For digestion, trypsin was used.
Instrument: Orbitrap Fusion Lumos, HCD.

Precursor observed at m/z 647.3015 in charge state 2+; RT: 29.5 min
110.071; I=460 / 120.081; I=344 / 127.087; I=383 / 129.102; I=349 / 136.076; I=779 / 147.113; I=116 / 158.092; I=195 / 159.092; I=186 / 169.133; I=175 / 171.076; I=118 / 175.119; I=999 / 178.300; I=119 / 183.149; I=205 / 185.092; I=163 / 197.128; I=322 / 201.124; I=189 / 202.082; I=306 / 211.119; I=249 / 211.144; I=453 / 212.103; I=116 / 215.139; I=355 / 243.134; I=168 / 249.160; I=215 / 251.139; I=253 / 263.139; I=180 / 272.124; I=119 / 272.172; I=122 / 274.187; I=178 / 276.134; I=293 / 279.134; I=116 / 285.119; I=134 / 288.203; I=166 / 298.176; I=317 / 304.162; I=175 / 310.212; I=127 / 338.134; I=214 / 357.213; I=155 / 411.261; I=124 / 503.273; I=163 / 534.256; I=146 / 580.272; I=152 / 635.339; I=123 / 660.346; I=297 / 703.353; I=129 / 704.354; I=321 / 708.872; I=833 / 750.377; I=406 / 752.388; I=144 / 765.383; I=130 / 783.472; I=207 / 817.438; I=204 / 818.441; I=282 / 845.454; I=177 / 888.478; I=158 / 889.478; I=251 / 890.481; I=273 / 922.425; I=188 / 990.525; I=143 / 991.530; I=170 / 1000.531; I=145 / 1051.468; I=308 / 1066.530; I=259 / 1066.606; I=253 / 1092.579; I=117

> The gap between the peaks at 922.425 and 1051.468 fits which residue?
The difference is 129.043, which corresponds to glutamate (E), residue mass 129.043.

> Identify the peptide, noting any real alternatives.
{"IEEGDGLFEER": "99%"}

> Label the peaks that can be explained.
ion	m/z
y1	175.119
y2	304.162
y4	580.272
y6	750.377
y8	922.425
y9	1051.468
b2	243.134
y1-NH3	158.092
a2	215.139
imm. F	120.081